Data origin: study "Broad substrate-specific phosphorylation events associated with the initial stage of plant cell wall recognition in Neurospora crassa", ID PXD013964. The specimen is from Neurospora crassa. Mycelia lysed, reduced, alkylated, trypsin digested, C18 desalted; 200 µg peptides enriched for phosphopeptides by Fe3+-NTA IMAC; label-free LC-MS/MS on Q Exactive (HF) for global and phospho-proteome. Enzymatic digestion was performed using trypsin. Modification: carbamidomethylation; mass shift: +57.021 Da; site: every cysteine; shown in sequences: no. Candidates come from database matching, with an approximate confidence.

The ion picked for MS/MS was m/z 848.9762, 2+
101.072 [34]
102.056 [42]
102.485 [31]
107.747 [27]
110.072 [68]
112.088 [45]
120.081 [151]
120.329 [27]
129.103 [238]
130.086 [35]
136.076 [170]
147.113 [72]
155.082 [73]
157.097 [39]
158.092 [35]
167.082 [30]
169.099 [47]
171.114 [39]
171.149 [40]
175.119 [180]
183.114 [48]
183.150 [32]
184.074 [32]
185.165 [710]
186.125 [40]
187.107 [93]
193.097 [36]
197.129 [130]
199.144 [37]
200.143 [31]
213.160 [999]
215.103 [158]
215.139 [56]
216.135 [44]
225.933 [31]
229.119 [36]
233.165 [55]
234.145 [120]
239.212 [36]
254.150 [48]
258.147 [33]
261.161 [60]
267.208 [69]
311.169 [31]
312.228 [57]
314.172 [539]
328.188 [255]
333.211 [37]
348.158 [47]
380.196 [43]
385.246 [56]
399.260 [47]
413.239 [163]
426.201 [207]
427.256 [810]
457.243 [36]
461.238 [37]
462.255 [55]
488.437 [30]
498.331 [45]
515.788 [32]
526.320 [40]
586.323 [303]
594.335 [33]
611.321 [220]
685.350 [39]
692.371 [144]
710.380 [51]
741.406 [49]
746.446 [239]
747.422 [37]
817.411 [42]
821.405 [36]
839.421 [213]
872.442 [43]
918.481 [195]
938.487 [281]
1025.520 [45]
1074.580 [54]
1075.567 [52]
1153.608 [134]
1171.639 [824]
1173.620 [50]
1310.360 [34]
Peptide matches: {"IVVDVPGVGDGKVEVSK": 0.99}
Chemical formula: C75H129N19O25
Calculated mass: 1695.9407 Da
Mass error: -1.7 ppm
Intensity explained: 70%
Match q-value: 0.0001
Source protein: glycine--tRNA ligase (NCU00405, Q7RYQ5)
Organism: Neurospora crassa
Order taken from the database: I1-V2, G7-V8, G9-D10, G11-V13
Ions assigned: [(213.160, "b2"), (1171.639, "y12"), (427.256, "b4"), (185.165, "a2"), (314.172, "internal-VVD"), (586.323, "y12++"), (328.188, "internal-VEV"), (746.446, "y7"), (129.103, "y1-H2O"), (426.201, "internal-PGVGD"), (918.481, "y9"), (413.239, "internal-VVDV"), (215.103, "internal-VD"), (1153.608, "y12-H2O"), (197.129, "internal-VP"), (234.145, "y2"), (187.107, "internal-VS"), (155.082, "internal-PG"), (147.113, "y1"), (312.228, "b3"), (462.255, "y4"), (1074.580, "y11"), (254.150, "internal-VPG"), (399.260, "a4"), (169.099, "internal-VS-H2O"), (498.331, "a5"), (216.135, "y2-H2O"), (102.056, "imm. E"), (171.149, "internal-VV-CO"), (186.125, "internal-GK"), (526.320, "b5"), (157.097, "internal-GV"), (333.211, "y3"), (199.144, "internal-VV"), (229.119, "internal-VE"), (130.086, "y1-NH3"), (311.169, "internal-PGVG")]